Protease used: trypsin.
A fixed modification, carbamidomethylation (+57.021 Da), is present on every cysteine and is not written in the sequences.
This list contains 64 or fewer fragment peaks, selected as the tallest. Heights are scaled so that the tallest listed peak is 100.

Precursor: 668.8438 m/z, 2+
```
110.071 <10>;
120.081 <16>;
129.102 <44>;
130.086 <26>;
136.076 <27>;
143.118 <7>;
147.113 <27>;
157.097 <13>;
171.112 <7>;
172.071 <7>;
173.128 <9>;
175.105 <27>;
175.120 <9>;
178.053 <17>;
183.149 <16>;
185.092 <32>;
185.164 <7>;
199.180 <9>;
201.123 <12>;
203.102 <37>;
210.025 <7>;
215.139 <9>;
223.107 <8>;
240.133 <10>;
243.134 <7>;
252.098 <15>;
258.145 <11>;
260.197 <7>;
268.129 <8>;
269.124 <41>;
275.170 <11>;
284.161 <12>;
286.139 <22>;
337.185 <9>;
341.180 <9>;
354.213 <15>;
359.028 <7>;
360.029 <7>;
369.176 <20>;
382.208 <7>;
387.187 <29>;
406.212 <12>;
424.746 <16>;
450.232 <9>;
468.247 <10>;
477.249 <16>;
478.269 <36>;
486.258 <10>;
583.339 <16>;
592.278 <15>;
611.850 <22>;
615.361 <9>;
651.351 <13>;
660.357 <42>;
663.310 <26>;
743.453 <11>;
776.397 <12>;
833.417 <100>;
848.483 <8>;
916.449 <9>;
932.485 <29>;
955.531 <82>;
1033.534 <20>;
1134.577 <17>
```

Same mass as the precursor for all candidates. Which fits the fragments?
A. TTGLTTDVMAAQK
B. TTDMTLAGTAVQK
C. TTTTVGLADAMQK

The answer is C. b and y ions that find a matching peak: 4 for A, 5 for B and 12 for C.

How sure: 99%
Ions assigned: 129.102 y1-H2O; 130.086 y1-NH3; 143.118 int(GL-CO); 147.113 y1; 157.097 int(VG); 171.112 int(GL); 173.128 int(TV-CO); 175.105 a2; 185.092 b2-H2O; 201.123 int(TV); 203.102 b2; 258.145 y2-NH3; 275.170 y2; 286.139 b3-H2O; 387.187 b4-H2O; 406.212 y3; 477.249 y4; 486.258 b5-H2O; 592.278 y5; 663.310 y6; 776.397 y7; 833.417 y8; 932.485 y9; 1033.534 y10; 1134.577 y11